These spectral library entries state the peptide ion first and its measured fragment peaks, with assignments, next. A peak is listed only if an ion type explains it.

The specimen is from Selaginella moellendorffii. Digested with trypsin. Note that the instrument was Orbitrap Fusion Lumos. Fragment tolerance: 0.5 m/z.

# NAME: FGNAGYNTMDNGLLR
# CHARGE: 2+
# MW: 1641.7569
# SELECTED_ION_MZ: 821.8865
Peak|Ion m/z|height|Ion
1|390.4|86|b4
2|458.4|89|y4
3|572.5|484|y5
4|573.6|79|y5 iso1
5|593.5|280|b6-NH3
6|610.4|84|b6
7|687.5|354|y6
8|688.5|116|y6 iso1
9|707.5|115|b7-NH3
10|724.5|71|b7
11|739.7|69|y14-H2O^2
12|748.5|107|y14^2
13|801.7|88|y7-NH3
14|813.0|351|p-H2O^2
15|919.7|460|y8
16|920.7|122|y8 iso1
17|939.7|119|b9-NH3
18|956.7|60|b9
19|1015.8|142|y9-H2O
20|1016.8|110|y9-H2O iso1
21|1033.7|999|y9
22|1034.8|290|y9 iso1
23|1054.6|68|b10-NH3
24|1071.6|186|b10
25|1072.6|66|b10 iso1
26|1179.7|69|y10-NH3
27|1196.8|410|y10
28|1197.8|170|y10 iso1
29|1236.8|96|y11-NH3
30|1253.8|836|y11
31|1254.8|294|y11 iso1
32|1325.0|199|y12
33|1325.9|83|y12 iso1
34|1338.7|56|b13-NH3
35|1468.9|69|b14
$$$$
Est. probability: 99%

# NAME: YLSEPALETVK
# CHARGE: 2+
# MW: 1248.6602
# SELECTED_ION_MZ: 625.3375
Peak|Ion m/z|height|Ion
1|249.2|146|a2
2|277.2|161|b2
3|364.3|40|b3
4|475.4|119|b4-H2O
5|493.3|146|b4
6|494.3|31|b4 iso1
7|616.3|614|p-H2O^2
8|757.6|600|y7
9|758.6|226|y7 iso1
10|886.7|111|y8
11|887.7|52|y8 iso1
12|973.7|999|y9
13|974.7|463|y9 iso1
$$$$
Est. probability: 99%

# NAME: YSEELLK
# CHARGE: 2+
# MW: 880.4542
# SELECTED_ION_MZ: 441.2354
Peak|Ion m/z|height|Ion
1|147.1|26|y1
2|223.2|97|a2
3|251.2|113|b2
4|260.2|32|y2
5|362.3|30|b3-H2O
6|373.4|30|y3
7|432.1|999|p-H2O^2
8|502.5|56|y4
9|503.5|18|y4 iso1
10|622.4|23|b5
11|631.6|579|y5
12|632.5|195|y5 iso1
13|717.6|41|b6-H2O
14|718.6|480|y6
15|719.5|182|y6 iso1
16|735.5|60|b6
17|736.5|29|b6 iso1
$$$$
Est. probability: 99%

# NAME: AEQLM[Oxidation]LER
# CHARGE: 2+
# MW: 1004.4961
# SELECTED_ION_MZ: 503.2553
Peak|Ion m/z|height|Ion
1|173.2|45|a2
2|175.2|101|y1
3|201.1|175|b2
4|304.2|277|y2
5|329.2|293|b3
6|403.5|999|y6^2
7|414.3|46|a4
8|417.4|357|y3
9|418.4|69|y3 iso1
10|442.3|218|b4
11|443.4|78|b4 iso1
12|459.0|137|y7-H2O^2
13|468.2|401|y7^2
14|494.6|978|p-H2O^2
15|564.4|570|y4
16|565.4|155|y4 iso1
17|589.4|267|b5
18|590.4|66|b5 iso1
19|677.5|802|y5
20|678.5|288|y5 iso1
21|685.5|46|b6-NH3
22|702.6|265|b6
23|703.6|97|b6 iso1
24|788.6|88|y6-NH3
25|805.6|985|y6
26|806.7|432|y6 iso1
27|831.6|379|b7
28|832.6|154|b7 iso1
$$$$
Est. probability: 99%